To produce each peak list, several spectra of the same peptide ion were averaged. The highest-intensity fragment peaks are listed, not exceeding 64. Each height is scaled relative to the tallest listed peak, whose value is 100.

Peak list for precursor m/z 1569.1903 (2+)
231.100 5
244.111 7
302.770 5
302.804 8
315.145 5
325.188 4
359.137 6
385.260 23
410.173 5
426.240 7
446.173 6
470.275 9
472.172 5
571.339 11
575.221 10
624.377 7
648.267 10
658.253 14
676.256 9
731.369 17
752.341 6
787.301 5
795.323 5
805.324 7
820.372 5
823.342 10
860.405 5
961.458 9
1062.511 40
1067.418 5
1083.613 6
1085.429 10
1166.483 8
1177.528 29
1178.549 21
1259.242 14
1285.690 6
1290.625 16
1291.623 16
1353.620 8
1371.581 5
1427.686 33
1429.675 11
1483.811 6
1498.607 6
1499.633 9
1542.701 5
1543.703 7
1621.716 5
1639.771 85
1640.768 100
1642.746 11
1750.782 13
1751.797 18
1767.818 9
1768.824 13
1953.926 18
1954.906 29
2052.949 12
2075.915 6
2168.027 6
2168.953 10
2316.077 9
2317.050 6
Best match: TESDGWFFDVWQPDHIDTTEC(cam)WPLR [0.99]
Mods: carbamidomethylation on C21; Formula: C143H193N35O44S; Bond coverage: 18 of 24; Protein match: Inducible lysine decarboxylase (cadA, P0A9H3); Taxon: Escherichia coli
Annotated peaks: 385.260 (y3), 571.339 (y4), 731.369 (y5), 860.405 (y6), 961.458 (y7), 1062.511 (y8), 1177.528 (y9), 1290.625 (y10), 1427.686 (y11), 1542.701 (y12), 1639.771 (y13), 820.372 (y13^2), 1767.818 (y14), 1953.926 (y15), 2052.949 (y16), 2168.027 (y17), 231.100 (b2), 676.256 (b6), 823.342 (b7), 1085.429 (b9), 1498.607 (b12), 2075.915 (b17), 1621.716 (y13-18), 1750.782 (y14-17), 472.172 (b5-18), 658.253 (b6-18), 805.324 (b7-18), 1067.418 (b9-18), 1166.483 (b10-18), 648.267 (a6), 244.111 (GW internal), 315.145 (WQ internal), 359.137 (DGW internal), 410.173 (FFD internal), 446.173 (SDGW internal), 1178.549 (y9 13C), 1291.623 (y10 13C), 1499.633 (b12 13C), 1543.703 (y12 13C), 1640.768 (y13 13C), 1751.797 (y14-17 13C), 1768.824 (y14 13C), 1954.906 (y15 13C)

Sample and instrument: The sample was taken from Escherichia coli. Tandem mass spectra were obtained by HCD.